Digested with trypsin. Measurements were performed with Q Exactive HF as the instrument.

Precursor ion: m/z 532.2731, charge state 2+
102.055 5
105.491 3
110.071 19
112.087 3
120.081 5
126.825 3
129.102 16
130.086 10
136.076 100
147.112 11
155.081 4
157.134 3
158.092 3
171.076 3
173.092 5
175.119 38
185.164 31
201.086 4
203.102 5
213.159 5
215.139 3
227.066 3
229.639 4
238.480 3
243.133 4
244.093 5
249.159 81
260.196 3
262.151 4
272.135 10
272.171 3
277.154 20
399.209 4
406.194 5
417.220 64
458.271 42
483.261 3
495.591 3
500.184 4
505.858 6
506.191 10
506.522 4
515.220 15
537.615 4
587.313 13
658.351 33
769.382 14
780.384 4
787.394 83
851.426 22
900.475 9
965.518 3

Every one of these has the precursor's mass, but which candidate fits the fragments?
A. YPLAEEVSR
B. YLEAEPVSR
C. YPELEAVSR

Option B. In terms of matched b and y ions, the counts are 3 for A, 10 for B and 3 for C.

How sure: confident, 99%
Identified fragments:
| m/z | ion |
|---|---|
| 136.08 | immonium Y |
| 787.39 | y7 |
| 249.16 | a2 |
| 458.27 | y4 |
| 175.12 | y1 |
| 658.35 | y6 |
| 277.15 | b2 |
| 769.38 | y7-H2O |
| 587.31 | y5 |
| 900.48 | y8 |
| 102.06 | immonium E |
| 406.19 | b3 |
| 173.09 | internal EA-CO |
| 243.13 | internal LE |
| 229.64 | y4^2 |
| 201.09 | internal EA |
| 262.15 | y2 |
| 158.09 | y1-NH3 |
| 112.09 | immonium R-NH3 |
| 215.14 | internal LE-CO |